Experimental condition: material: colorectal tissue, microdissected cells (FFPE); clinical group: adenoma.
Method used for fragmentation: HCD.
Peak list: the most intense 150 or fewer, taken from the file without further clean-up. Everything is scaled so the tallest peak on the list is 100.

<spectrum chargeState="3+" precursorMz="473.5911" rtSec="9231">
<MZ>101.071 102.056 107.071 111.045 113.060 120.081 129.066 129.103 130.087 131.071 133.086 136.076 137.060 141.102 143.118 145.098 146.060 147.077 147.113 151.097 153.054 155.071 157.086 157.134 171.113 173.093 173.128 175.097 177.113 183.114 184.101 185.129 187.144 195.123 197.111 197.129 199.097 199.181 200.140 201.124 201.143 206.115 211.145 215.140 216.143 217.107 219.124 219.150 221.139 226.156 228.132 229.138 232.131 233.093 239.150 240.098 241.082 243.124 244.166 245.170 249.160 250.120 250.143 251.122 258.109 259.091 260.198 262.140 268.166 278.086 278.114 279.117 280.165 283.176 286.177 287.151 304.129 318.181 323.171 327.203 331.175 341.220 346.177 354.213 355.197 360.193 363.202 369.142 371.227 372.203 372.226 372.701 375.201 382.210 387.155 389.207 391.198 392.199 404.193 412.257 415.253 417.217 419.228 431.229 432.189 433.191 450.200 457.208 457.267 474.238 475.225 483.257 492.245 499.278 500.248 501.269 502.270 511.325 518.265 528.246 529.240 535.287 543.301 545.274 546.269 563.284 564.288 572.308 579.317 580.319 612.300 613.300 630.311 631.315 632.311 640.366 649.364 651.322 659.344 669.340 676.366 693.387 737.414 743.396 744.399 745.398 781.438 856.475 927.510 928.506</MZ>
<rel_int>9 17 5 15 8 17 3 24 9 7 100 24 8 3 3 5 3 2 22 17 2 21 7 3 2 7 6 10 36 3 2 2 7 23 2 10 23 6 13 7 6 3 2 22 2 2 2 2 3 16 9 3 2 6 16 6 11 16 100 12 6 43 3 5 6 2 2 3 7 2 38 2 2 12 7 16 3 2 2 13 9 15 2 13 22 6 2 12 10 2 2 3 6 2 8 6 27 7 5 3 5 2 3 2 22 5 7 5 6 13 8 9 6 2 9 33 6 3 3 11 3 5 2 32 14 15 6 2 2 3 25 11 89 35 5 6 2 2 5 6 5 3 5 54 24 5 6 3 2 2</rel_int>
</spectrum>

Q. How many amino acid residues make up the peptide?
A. It has 12 residues.

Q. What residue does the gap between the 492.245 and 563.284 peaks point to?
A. The match is alanine (A): gap 71.039, residue mass 71.037.

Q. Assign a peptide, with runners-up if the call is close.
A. NYITAIIEEQPK, very high

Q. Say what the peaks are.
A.
y1: 147.113
y2: 244.166
y4: 501.269
y5: 630.311
y6: 743.396
y6²⁺: 372.203
y7: 856.475
y8: 927.510
b2: 278.114
b3: 391.198
b4: 492.245
b5: 563.284
b6: 676.366
y1-H2O: 129.103
y1-NH3: 130.087
y2-H2O: 226.156
y3-H2O: 354.213
y3-NH3: 355.197
y4-H2O: 483.257
y5-H2O: 612.300
b5-H2O: 545.274
b6-NH3: 659.344
a2: 250.120
a3: 363.202
a5: 535.287
internal-TA-CO: 145.098
internal-AI-CO: 157.134
internal-TA: 173.093
internal-AI: 185.129
internal-IT-CO: 187.144
internal-IT-H2O: 197.129
internal-IT: 215.140
internal-EQ-H2O: 240.098
internal-EE-H2O: 241.082
internal-EQ: 258.109
internal-EE: 259.091
internal-ITA-H2O: 268.166
internal-ITA: 286.177
imm(Q): 101.071
imm(E): 102.056
imm(Y): 136.076
internal-IT 13C: 216.143
y2 13C: 245.170
a2 13C: 251.122
b2 13C: 279.117
b3 13C: 392.199
y4 13C: 502.270
b5 13C: 564.288
y5-H2O 13C: 613.300
y5 13C: 631.315
y6 13C: 744.399
y6 13C2: 745.398
y8 13C: 928.506

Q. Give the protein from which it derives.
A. Protein farnesyltransferase/geranylgeranyltransferase type-1 subunit alpha (FNTA, P49354), residues 153 to 164.

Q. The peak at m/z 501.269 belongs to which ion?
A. m/z 501.269 represents y4, namely the last 4 residues (EQPK), charge 1+.